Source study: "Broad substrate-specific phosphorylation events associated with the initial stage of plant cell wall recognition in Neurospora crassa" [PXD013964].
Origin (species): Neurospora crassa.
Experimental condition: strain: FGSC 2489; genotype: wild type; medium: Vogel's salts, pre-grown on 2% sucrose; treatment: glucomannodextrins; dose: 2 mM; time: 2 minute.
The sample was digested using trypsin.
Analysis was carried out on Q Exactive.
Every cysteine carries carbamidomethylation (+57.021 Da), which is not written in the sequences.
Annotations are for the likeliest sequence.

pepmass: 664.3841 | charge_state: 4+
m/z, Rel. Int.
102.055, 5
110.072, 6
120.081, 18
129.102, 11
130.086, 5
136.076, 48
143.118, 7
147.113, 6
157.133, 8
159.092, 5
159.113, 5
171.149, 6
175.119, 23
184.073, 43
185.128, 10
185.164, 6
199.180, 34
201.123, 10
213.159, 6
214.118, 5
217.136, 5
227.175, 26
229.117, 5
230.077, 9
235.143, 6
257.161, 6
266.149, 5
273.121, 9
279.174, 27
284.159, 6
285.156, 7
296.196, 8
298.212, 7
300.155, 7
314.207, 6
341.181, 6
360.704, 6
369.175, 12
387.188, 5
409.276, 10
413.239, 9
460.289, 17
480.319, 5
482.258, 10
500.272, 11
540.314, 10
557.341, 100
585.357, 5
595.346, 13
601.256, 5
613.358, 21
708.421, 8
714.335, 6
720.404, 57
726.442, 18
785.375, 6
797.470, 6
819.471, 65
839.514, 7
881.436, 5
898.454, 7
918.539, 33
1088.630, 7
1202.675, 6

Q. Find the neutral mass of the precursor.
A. That works out to 2653.507 Da: (m/z − 1.00728) × 4.

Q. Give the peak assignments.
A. 557.341: y5, 819.471: y7, 720.404: y6, 136.076: imm Y, 199.180: a2, 918.539: y8, 279.174: y5^2, 227.175: b2, 175.119: y1, 613.358: b6, 726.442: b7, 460.289: y4, 595.346: b6-18, 500.272: b5, 185.128: internal LA, 540.314: y5-17, 201.123: internal SI, 482.258: b5-18, 413.239: b4, 273.121: internal TNG, 230.077: internal DN, 708.421: b7-18, 157.133: internal LA-28, 296.196: internal SIL-18, 285.156: internal NGL, 300.155: internal LAD, 839.514: b8, 298.212: b3, 314.207: internal SIL, 185.164: internal LV-28, 284.159: internal PSV, 213.159: internal LV, 360.704: y6^2, 1202.675: y11, 257.161: y2-17, 387.188: internal LADS, 266.149: internal PSV-18, 229.117: internal LD, 214.118: internal NV, 585.357: a6

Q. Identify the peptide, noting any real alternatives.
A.
- LLADSILLALDNVTNGLVVYPSVVR	99%

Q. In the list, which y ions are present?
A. y1, y4, y5, y6, y7, y8 and y11.